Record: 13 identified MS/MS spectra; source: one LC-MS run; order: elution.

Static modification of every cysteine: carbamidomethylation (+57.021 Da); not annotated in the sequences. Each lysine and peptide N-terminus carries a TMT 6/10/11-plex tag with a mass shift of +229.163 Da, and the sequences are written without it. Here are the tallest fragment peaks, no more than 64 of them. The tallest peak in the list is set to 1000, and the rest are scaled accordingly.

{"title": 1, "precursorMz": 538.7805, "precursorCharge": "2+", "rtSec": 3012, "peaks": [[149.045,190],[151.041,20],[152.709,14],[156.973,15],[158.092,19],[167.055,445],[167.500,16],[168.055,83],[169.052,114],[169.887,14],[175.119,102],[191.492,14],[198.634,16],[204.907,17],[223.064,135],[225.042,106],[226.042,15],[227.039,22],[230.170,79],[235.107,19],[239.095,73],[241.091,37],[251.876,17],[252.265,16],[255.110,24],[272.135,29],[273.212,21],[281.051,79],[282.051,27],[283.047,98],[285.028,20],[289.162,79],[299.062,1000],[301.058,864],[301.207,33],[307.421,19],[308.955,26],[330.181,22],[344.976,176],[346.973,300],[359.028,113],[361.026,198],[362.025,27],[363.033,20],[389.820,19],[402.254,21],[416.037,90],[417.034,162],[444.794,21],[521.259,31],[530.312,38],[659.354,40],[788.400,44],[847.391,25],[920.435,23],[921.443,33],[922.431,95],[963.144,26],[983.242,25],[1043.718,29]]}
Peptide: ATQEENR
Confidence: 0.90
Bond coverage: 6 of 6 | Precursor neutral mass: 1075.546 Da | Order not shown by the fragments: none
Peak labels: 158.092 y1-17; 175.119 y1; 230.170 cleaved tag; 272.135 y2-17; 273.212 a1; 289.162 y2; 301.207 b1; 402.254 b2; 530.312 b3; 659.354 b4; 788.400 b5

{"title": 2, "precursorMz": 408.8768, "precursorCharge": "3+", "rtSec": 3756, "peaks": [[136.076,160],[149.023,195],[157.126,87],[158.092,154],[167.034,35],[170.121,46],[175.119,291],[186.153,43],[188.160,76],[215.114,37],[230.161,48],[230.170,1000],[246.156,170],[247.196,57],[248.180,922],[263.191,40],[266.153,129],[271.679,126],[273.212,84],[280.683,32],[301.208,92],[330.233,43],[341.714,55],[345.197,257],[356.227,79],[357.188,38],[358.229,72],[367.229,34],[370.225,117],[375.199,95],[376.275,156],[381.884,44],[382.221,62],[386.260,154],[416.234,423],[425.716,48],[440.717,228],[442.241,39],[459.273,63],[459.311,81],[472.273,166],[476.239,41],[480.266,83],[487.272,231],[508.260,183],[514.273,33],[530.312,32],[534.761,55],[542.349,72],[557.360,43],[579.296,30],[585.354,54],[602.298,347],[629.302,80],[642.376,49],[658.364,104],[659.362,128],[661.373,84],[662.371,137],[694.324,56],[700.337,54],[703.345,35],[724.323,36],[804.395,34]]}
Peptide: DYADREAR
Confidence: 0.99
Bond coverage: 7 of 7 | Precursor neutral mass: 1223.609 Da | Order not shown by the fragments: none
Peak labels: 136.076 imm(Y); 158.092 y1-17; 175.119 y1; 230.170 cleaved tag; 246.156 y2; 266.153 y4^2; 345.197 b1; 357.188 y3-18; 375.199 y3; 425.716 b5^2; 440.717 y7^2; 480.266 a2; 508.260 b2; 514.273 y4-17; 579.296 b3; 629.302 y5-17; 694.324 b4; 700.337 y6-17

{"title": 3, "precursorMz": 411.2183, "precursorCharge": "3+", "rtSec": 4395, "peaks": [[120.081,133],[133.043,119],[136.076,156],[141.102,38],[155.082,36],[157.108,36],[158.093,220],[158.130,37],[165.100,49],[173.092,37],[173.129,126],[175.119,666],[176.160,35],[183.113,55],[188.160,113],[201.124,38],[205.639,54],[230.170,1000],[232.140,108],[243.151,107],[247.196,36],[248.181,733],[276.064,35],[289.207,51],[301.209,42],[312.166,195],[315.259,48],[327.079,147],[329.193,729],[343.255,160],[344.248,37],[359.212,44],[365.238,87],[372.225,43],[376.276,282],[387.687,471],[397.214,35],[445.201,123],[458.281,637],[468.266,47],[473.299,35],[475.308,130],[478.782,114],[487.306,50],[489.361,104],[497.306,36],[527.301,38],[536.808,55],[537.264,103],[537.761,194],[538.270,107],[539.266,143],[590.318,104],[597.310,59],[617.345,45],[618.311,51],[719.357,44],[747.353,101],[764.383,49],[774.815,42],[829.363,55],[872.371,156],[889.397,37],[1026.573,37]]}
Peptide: LDCERPGR
Confidence: 0.99
Bond coverage: 7 of 7 | Precursor neutral mass: 1230.633 Da | Order not shown by the fragments: none
Peak labels: 133.043 imm(C(cam)); 155.082 PG internal; 157.108 y1-18; 158.093 y1-17; 165.100 y3^2; 175.119 y1; 230.170 cleaved tag; 232.140 y2; 243.151 y4^2; 276.064 DC internal; 312.166 y3-17; 315.259 a1; 329.193 y3; 343.255 b1; 387.687 y6^2; 445.201 y7^2; 458.281 b2; 468.266 y4-17; 590.318 a3; 597.310 y5-17; 618.311 b3; 719.357 a4; 747.353 b4; 872.371 y7-17; 889.397 y7

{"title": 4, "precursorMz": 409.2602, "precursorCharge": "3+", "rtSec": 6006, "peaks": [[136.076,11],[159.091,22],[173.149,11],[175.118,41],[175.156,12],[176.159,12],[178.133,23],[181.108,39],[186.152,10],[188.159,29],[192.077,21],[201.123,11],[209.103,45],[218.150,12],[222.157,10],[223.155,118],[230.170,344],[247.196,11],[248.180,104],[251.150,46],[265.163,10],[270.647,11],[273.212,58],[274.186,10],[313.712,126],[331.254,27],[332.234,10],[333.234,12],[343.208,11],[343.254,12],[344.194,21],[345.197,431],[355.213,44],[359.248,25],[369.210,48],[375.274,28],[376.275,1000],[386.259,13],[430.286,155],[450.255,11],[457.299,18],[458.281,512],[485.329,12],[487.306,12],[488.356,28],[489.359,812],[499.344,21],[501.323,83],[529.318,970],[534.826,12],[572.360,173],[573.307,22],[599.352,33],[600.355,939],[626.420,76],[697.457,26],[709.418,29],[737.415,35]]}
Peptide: DIAAHIK
Confidence: 0.99
Bond coverage: 6 of 6 | Precursor neutral mass: 1224.759 Da | Order not shown by the fragments: none
Peak labels: 181.108 AH-28 internal; 209.103 AH internal; 223.155 HI-28 internal; 230.170 cleaved tag; 251.150 HI internal; 313.712 y3^2; 345.197 b1; 359.248 y1-17; 369.210 b5^2; 376.275 y1; 430.286 a2; 458.281 b2; 489.359 y2; 501.323 a3; 529.318 b3; 572.360 a4; 600.355 b4; 626.420 y3; 697.457 y4; 709.418 a5; 737.415 b5

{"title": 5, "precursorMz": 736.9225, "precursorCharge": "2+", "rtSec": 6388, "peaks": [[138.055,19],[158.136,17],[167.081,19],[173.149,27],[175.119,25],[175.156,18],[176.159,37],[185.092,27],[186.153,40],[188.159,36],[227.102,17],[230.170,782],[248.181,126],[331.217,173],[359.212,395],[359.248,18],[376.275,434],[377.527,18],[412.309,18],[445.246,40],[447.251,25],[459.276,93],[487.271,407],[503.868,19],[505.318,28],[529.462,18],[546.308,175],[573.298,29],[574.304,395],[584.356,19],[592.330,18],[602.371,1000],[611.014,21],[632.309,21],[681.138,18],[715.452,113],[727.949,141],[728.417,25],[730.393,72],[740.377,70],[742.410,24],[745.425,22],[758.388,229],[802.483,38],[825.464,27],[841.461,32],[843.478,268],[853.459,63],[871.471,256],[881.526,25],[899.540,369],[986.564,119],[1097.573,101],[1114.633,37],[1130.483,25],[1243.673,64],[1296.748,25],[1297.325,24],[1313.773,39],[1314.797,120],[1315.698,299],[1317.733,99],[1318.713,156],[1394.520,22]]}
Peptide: EQSPSLPEK
Confidence: 0.99
Bond coverage: 8 of 8 | Precursor neutral mass: 1471.830 Da | Order not shown by the fragments: none
Peak labels: 167.081 SP-18 internal; 185.092 SP internal; 227.102 PE internal; 230.170 cleaved tag; 331.217 a1; 359.212 b1; 359.248 y1-17; 376.275 y1; 459.276 a2; 487.271 b2; 505.318 y2; 546.308 a3; 574.304 b3; 584.356 y3-18; 602.371 y3; 715.452 y4; 730.393 a5; 740.377 b5-18; 758.388 b5; 802.483 y5; 843.478 a6; 853.459 b6-18; 871.471 b6; 881.526 y6-18; 899.540 y6; 986.564 y7; 1097.573 b8; 1114.633 y8

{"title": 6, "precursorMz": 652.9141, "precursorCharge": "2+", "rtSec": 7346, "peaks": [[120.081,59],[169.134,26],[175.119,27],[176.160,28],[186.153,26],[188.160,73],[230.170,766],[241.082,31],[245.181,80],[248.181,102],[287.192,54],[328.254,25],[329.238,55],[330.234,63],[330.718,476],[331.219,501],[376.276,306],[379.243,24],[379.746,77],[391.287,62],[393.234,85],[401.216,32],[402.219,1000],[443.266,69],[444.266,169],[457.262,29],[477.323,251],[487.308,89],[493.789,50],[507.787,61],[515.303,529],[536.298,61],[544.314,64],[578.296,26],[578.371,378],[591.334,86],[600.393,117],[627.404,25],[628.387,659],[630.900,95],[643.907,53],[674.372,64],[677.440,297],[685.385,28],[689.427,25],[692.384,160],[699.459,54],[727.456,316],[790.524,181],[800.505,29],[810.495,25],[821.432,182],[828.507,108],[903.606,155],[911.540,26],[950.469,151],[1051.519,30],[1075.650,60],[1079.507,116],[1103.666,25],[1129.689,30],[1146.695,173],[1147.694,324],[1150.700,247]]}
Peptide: GDIIVTTK
Confidence: 0.99
Bond coverage: 7 of 7 | Precursor neutral mass: 1303.814 Da | Order not shown by the fragments: none
Peak labels: 230.170 cleaved tag; 287.192 b1; 376.276 y1; 402.219 b2; 477.323 y2; 487.308 a3; 515.303 b3; 578.371 y3; 600.393 a4; 628.387 b4; 643.907 parent-18^2; 677.440 y4; 699.459 a5; 727.456 b5; 790.524 y5; 800.505 a6; 810.495 b6-18; 828.507 b6; 903.606 y6; 911.540 b7-18

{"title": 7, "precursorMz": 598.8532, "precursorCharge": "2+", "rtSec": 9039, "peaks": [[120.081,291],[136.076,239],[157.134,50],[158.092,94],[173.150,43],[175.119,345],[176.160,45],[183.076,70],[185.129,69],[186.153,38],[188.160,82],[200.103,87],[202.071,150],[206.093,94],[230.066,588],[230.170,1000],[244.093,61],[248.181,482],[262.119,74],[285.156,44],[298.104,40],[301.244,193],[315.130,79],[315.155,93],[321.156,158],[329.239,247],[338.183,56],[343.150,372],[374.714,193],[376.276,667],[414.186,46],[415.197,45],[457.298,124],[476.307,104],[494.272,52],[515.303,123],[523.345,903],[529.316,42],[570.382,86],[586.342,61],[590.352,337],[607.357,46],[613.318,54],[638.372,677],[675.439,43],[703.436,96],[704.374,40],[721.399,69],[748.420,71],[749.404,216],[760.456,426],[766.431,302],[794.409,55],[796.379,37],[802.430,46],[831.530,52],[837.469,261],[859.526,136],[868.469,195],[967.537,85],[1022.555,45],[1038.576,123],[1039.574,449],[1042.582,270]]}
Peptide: VFNLGVYR
Confidence: 0.99
Bond coverage: 7 of 7 | Precursor neutral mass: 1195.692 Da | Order not shown by the fragments: none
Peak labels: 120.081 imm(F); 136.076 imm(Y); 158.092 y1-17; 175.119 y1; 230.170 cleaved tag; 285.156 NLG internal; 301.244 a1; 321.156 y2-17; 329.239 b1; 338.183 y2; 476.307 b2; 494.272 y4; 590.352 b3; 607.357 y5; 675.439 a4; 703.436 b4; 704.374 y6-17; 721.399 y6; 760.456 b5; 831.530 a6; 859.526 b6; 868.469 y7

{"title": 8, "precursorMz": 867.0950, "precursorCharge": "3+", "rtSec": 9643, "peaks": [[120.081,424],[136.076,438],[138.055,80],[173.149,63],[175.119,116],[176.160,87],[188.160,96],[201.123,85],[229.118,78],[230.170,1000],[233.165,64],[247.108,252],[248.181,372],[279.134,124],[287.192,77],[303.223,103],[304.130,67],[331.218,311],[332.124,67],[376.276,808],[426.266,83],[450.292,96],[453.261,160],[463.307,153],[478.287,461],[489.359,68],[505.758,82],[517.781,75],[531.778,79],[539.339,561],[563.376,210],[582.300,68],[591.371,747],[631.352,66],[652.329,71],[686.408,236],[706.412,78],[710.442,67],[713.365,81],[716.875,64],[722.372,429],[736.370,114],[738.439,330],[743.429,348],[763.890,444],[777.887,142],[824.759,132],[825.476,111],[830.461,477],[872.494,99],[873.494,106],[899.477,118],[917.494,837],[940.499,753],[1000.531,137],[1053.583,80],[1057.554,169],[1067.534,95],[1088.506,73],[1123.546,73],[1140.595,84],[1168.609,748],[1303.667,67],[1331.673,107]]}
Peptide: TFIFSDLDYM(+15.99)GM(+15.99)SSGFYK
Confidence: 0.90
Bond coverage: 15 of 17 | Precursor neutral mass: 2598.263 Da | Order not shown by the fragments: M10-M12
Peak labels: 120.081 imm(F); 136.076 imm(Y); 201.123 DL-28 internal; 229.118 DL internal; 230.170 cleaved tag; 303.223 a1; 331.218 b1; 376.276 y1; 450.292 a2; 478.287 b2; 539.339 y2; 563.376 a3; 591.371 b3; 686.408 y3; 710.442 a4; 738.439 b4; 743.429 y4; 825.476 b5; 830.461 y5; 899.477 y6-18; 917.494 y6; 940.499 b6; 1000.531 y7-64; 1053.583 b7; 1057.554 y8-64; 1168.609 b8; 1331.673 b9

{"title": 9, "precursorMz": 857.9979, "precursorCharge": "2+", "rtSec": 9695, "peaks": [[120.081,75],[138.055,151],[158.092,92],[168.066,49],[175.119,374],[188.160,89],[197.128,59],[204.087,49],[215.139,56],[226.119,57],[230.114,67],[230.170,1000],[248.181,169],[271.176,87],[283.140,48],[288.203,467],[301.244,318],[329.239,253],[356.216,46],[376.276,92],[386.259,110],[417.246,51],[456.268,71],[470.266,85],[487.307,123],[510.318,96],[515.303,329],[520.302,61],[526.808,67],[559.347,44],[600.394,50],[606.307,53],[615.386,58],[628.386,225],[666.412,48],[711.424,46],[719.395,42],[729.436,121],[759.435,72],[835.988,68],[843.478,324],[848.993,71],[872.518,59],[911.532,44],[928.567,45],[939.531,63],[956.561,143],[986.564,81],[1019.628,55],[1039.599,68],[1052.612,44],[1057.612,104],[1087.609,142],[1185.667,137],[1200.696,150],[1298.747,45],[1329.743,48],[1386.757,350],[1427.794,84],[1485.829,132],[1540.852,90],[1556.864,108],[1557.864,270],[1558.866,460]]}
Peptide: VGELTNLTQIELR
Confidence: 0.99
Bond coverage: 12 of 12 | Precursor neutral mass: 1713.981 Da | Order not shown by the fragments: none
Peak labels: 158.092 y1-17; 175.119 y1; 197.128 LT-18 internal; 215.139 LT internal; 230.114 TQ internal; 230.170 cleaved tag; 271.176 y2-17; 288.203 y2; 301.244 a1; 329.239 b1; 356.216 IEL internal; 386.259 b2; 417.246 y3; 487.307 a3; 515.303 b3; 600.394 a4; 628.386 b4; 711.424 b5-18; 729.436 b5; 759.435 y6; 843.478 b6; 848.993 parent-18^2; 872.518 y7; 928.567 a7; 939.531 b7-17; 956.561 b7; 986.564 y8; 1039.599 b8-18; 1057.612 b8; 1087.609 y9; 1185.667 b9; 1200.696 y10; 1298.747 b10; 1329.743 y11; 1386.757 y12; 1427.794 b11

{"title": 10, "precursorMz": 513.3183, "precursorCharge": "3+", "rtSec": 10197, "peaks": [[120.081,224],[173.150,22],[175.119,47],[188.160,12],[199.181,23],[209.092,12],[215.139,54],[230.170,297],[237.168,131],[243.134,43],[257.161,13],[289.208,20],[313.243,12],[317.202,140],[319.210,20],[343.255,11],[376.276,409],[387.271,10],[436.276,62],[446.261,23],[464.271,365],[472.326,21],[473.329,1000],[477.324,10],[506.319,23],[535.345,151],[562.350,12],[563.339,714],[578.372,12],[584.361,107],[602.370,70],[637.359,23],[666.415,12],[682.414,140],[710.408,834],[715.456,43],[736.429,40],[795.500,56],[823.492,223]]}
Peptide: SFVFILEPK
Confidence: 0.99
Bond coverage: 8 of 8 | Precursor neutral mass: 1536.933 Da | Order not shown by the fragments: none
Peak labels: 120.081 imm(F); 215.139 LE-28 internal; 230.170 cleaved tag; 237.168 y2^2; 243.134 LE internal; 289.208 a1; 317.202 b1; 376.276 y1; 436.276 a2; 446.261 b2-18; 464.271 b2; 473.329 y2; 535.345 a3; 563.339 b3; 584.361 y3-18; 602.370 y3; 682.414 a4; 710.408 b4; 715.456 y4; 795.500 a5; 823.492 b5

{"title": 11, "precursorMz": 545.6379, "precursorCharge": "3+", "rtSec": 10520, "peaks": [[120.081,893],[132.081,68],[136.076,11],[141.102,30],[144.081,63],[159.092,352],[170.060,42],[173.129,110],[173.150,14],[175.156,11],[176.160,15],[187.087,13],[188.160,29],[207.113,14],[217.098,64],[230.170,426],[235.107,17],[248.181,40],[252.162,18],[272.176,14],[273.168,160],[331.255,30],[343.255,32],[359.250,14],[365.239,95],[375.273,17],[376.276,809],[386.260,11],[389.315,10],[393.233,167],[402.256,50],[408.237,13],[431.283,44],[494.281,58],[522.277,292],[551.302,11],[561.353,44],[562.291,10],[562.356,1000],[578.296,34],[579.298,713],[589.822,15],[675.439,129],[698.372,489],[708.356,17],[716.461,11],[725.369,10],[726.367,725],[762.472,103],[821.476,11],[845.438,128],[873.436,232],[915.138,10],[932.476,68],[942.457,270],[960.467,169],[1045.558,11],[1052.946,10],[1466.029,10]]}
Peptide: YEGFFSLWK
Confidence: 0.99
Bond coverage: 8 of 8 | Precursor neutral mass: 1633.892 Da | Order not shown by the fragments: none
Peak labels: 120.081 imm(F); 136.076 imm(Y); 159.092 imm(W); 207.113 FS-28 internal; 217.098 FS-18 internal; 230.170 cleaved tag; 235.107 FS internal; 273.168 y2-17^2; 359.250 y1-17; 365.239 a1; 376.276 y1; 393.233 b1; 494.281 a2; 522.277 b2; 551.302 a3; 562.356 y2; 579.298 b3; 675.439 y3; 698.372 a4; 708.356 b4-18; 726.367 b4; 762.472 y4; 845.438 a5; 873.436 b5; 932.476 a6; 942.457 b6-18; 960.467 b6

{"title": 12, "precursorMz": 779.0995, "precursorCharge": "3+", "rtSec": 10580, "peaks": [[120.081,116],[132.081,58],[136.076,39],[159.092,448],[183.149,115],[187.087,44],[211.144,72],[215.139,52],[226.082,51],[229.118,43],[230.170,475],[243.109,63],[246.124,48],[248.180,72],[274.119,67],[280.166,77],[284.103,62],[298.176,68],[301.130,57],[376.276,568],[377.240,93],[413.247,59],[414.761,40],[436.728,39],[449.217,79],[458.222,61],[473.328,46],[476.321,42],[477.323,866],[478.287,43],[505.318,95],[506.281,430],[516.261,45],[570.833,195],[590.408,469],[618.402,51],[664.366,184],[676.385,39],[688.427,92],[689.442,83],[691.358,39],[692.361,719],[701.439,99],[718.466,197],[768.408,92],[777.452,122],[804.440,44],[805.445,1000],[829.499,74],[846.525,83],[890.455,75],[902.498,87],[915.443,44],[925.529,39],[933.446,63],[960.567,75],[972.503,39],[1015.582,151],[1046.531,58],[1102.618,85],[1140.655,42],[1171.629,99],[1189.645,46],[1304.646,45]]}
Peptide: FEWLPISSWNQQITK
Confidence: 0.99
Bond coverage: 14 of 14 | Precursor neutral mass: 2334.277 Da | Order not shown by the fragments: none
Peak labels: 120.081 imm(F); 159.092 imm(W); 183.149 LP-28 internal; 211.144 LP internal; 215.139 IT internal; 230.170 cleaved tag; 243.109 NQ internal; 246.124 SW-28 internal; 274.119 SW internal; 280.166 PIS-18 internal; 298.176 PIS internal; 301.130 WN internal; 376.276 y1; 377.240 b1; 414.761 y5-18^2; 477.323 y2; 478.287 a2; 506.281 b2; 590.408 y3; 664.366 a3; 692.361 b3; 701.439 y4-17; 718.466 y4; 777.452 a4; 805.445 b4; 829.499 y5-17; 846.525 y5; 902.498 b5; 960.567 y6; 1015.582 b6; 1102.618 b7; 1171.629 b8-18; 1189.645 b8

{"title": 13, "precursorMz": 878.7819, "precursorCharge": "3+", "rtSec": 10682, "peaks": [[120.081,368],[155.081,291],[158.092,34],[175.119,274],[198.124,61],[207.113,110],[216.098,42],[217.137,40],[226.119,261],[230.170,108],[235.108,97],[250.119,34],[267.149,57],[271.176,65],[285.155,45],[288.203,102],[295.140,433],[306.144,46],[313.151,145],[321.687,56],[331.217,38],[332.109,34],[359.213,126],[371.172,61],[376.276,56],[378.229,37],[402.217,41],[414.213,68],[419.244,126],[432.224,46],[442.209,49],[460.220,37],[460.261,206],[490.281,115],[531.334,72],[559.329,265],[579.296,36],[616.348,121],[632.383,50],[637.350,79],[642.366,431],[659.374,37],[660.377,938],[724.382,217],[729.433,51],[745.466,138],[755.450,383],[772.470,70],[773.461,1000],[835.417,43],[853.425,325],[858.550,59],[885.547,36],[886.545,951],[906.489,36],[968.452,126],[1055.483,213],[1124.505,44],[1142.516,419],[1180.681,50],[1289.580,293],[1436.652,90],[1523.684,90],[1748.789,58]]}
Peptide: ETVTILPGASFFSSDESFAMIR
Confidence: 0.99
Bond coverage: 19 of 21 | Precursor neutral mass: 2633.324 Da | Order not shown by the fragments: P7-A9
Peak labels: 120.081 imm(F); 155.081 PG internal; 158.092 y1-17; 175.119 y1; 207.113 SF-28 internal; 216.098 GAS internal; 226.119 PGA internal; 230.170 cleaved tag; 235.108 SF internal; 271.176 y2-17; 288.203 y2; 306.144 ASF internal; 313.151 PGAS internal; 331.217 a1; 332.109 SDE internal; 359.213 b1; 402.217 y3-17; 419.244 y3; 460.220 PGASF internal; 460.261 b2; 490.281 y4; 531.334 a3; 559.329 b3; 632.383 a4; 637.350 y5; 642.366 b4-18; 660.377 b4; 724.382 y6; 745.466 a5; 755.450 b5-18; 773.461 b5; 835.417 y7-18; 853.425 y7; 858.550 a6; 886.545 b6; 968.452 y8; 1055.483 y9; 1124.505 y10-18; 1142.516 y10; 1180.681 b10-18; 1289.580 y11; 1436.652 y12; 1523.684 y13; 1748.789 y16

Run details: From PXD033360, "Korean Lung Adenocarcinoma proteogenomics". In terms of species, the sample is from Homo sapiens. Sample details: material: lung tissue; clinical group: never-smoker lung adenocarcinoma without EGFR or ALK alteration; extract: tryptic peptides, high-pH reversed-phase fraction, global proteome; fraction: 2. Protein cleavage by trypsin. Acquisition: HCD on Q Exactive.